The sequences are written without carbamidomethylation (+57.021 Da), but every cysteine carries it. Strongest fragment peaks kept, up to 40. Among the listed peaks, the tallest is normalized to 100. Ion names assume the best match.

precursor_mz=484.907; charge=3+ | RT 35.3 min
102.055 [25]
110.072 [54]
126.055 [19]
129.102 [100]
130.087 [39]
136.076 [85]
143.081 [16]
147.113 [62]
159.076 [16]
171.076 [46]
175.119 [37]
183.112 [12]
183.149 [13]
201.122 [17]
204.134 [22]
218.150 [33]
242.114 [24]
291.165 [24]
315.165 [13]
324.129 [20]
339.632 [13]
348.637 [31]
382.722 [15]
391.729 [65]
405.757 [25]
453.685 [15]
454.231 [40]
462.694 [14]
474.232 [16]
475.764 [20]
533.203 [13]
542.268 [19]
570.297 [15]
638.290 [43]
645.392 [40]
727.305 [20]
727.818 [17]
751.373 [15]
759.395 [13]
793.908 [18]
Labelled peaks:
147.113	y1
204.134	y2
291.165	y3
454.231	y4
542.268	b4
130.087	y1-NH3
129.102	a1
102.055	imm(E)
136.076	imm(Y)
Candidate peptides: {"[Formyl]-KRDNTNEIYSGK": "20%", "K[Formyl]RDNTNEIYSGK": "15%", "something unlisted": "65%"}
Same sequence; the site is what is uncertain.

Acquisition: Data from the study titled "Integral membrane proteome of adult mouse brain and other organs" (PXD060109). Sample source (organism): Mus musculus. Sample details: genotype: wild type; material: lung; extract: integral membrane fraction (carbonate-extracted); time: adult. Enzyme used for proteolysis: trypsin.